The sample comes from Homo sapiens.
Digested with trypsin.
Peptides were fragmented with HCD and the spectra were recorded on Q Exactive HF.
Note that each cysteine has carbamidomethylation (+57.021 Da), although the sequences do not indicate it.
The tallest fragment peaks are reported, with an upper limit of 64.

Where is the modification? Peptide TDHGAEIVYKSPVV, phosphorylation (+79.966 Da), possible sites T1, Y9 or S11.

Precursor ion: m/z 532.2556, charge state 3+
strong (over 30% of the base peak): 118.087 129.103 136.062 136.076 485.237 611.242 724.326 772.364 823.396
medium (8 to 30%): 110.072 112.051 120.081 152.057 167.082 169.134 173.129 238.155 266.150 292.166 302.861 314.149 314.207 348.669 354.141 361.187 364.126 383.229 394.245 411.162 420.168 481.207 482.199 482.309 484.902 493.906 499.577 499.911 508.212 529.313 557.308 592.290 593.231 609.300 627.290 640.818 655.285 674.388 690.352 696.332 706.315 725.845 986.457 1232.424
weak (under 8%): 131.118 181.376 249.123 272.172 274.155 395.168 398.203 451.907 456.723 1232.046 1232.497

The site of modification is S11; the peptide is TDHGAEIVYKS(ph)PVV. Ion(s) y4 at 481.207, y5 at 609.300 and b9 at 986.457: match for S11, no match for Y9. S11 fits b6 at 611.242, b7 at 724.326 and y6 at 772.364; the alternative, T1, fails to.

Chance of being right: 99%
Peak annotations: y1 118.087; y3 314.207; y4 481.207; y5 609.300; y6 772.364; b3 354.141; b4 411.162; b5 482.199; b6 611.242; b7 724.326; b8 823.396; b9 986.457; y4-H3PO4 383.229; y6-H3PO4 674.388; b6-H2O 593.231; b7-H2O 706.315; b11-H3PO4++ 592.290; b12-H3PO4++ 640.818; b13-H3PO4++ 690.352; a7 696.332; int YK 292.166; int S(ph)PV 364.126; int HGAE 395.168; immonium H 110.072; immonium Y 136.076